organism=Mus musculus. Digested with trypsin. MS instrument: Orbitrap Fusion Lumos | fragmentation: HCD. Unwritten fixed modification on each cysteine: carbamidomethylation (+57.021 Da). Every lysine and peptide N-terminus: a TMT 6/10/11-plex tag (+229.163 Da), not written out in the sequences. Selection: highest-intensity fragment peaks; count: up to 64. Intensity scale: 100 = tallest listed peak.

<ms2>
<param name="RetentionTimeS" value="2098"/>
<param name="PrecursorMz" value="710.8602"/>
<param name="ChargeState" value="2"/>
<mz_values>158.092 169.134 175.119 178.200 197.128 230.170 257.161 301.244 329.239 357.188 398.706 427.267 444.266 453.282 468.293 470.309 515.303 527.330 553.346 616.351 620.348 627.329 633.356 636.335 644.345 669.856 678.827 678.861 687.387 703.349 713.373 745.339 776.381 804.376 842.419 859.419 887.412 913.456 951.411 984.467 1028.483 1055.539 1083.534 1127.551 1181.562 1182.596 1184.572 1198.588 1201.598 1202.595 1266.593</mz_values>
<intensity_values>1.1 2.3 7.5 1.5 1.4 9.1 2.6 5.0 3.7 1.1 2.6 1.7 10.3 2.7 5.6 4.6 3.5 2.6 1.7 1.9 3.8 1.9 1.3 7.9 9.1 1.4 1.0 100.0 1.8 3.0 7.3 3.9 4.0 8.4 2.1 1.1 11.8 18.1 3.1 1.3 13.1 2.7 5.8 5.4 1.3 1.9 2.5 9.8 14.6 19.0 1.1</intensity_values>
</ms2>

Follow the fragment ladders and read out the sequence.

The precursor has m/z 710.8602 and charge 2+, which gives a neutral mass of 1419.706 Da.

b-ion ladder, read starting at the N-terminus, from a single proton (1.007):
b1 329.239: +328.232 = V with the terminal +229.16
b2 444.266: +115.027 = D
b3 515.303: +71.037 = A
b4 644.345: +129.042 = E
b5 804.376: +160.031 = C(+57.02)
b6 951.411: +147.035 = M(+15.99)
The whole peptide (MH+ - H2O) lies 451.29 above the last b ion, matching a gap that this step does not resolve

That gives VDAECM[+15.9949][451.29]; these steps do not settle the rest.

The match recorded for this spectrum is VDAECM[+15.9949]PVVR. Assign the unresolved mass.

451.29 Da is PVVR, whose residues add up to 451.291.
The peptide's calculated mass is 1419.705 Da.

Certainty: 0.99
Explained peaks:
mz,ion
158.092,y1-NH3+
175.119,y1+
230.170,intact tag
257.161,y2-NH3+
301.244,a1+
329.239,b1+
444.266,b2+
453.282,y4-NH3+
470.309,y4+
515.303,b3+
553.346,y5-CH4SO+
616.351,a4+
644.345,b4+
678.861,parent-CH4SO++
713.373,y6-CH4SO+
776.381,a5+
804.376,b5+
842.419,y7-CH4SO+
887.412,b6-CH4SO+
913.456,y8-CH4SO+
951.411,b6+
984.467,b7-CH4SO+
1028.483,y9-CH4SO+
1083.534,b8-CH4SO+
1182.596,b9-CH4SO+